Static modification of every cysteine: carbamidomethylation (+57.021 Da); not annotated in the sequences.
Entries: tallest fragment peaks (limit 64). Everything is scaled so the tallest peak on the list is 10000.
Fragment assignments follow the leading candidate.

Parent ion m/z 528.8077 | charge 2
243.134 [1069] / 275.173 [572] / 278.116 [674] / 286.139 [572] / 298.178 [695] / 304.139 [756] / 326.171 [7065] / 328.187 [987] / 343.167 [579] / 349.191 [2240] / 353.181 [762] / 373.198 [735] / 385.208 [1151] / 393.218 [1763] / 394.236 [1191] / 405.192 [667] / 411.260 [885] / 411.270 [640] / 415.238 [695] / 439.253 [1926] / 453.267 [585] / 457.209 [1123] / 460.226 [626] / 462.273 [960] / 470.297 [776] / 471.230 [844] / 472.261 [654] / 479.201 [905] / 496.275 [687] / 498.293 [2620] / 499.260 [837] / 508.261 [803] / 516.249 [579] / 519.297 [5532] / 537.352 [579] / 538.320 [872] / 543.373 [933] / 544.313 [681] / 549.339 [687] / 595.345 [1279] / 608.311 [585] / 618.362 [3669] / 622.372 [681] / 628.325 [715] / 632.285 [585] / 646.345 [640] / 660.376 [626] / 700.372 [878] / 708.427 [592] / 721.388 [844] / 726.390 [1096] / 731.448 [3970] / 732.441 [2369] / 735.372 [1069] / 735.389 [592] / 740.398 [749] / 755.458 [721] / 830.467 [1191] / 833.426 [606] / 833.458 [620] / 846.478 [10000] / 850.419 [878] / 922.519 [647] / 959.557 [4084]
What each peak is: 349.191 y3 +MAK | 462.273 y4 +I | 519.297 y5 +G | 618.362 y6 +V | 731.448 y7 +L | 846.478 y8 +D | 959.557 y9 +I | 326.171 b3 +PID | 439.253 b4 +L | 538.320 b5 +V | 595.345 b6 +G | 708.427 b7 +I | 298.178 a3 | 411.260 a4 | 328.187 int(DLV) | 385.208 int(DLVG)
Matches:
- PIDLVGIMAK (confident)
Chemical formula: C48H85N11O13S
Monoisotopic mass: 1055.6049 Da
Mass error: -3.8 ppm
Intensity explained: 53%
Bond coverage: 7 of 9
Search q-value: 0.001
Source protein: Beta-lactamase-related domain-containing protein (EDS130_LOCUS38695, A0A815SUS8)
Residues: 526-535
Observed mass: 1055.601 Da
Residues whose order the peaks leave open: M8-K10

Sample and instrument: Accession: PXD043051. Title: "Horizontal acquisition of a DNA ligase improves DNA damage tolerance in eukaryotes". In terms of species, the sample is from Adineta vaga. Recorded for this sample: material: whole animal soluble protein extract. Digested with trypsin. For these measurements the instrument was timsTOF Pro.